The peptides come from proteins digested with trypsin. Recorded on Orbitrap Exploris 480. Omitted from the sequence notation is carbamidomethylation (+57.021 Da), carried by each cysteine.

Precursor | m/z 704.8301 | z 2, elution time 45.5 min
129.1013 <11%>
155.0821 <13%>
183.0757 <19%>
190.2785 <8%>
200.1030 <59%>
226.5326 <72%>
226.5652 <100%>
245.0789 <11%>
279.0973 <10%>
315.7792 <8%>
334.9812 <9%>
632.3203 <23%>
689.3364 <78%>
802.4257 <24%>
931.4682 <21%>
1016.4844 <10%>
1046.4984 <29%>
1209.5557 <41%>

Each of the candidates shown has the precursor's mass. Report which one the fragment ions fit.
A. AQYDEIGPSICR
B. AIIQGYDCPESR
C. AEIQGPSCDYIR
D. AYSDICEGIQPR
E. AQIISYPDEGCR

A; AQYDEIGPSICR.

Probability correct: 0.99
What each peak is: GP internal (155.08); b(2)-NH3 (183.08); b(2) (200.10); DE internal (245.08); YD internal (279.10); y(5) (632.32); y(6) (689.34); y(7) (802.43); y(8) (931.47); y(9) (1046.50); y(10) (1209.56)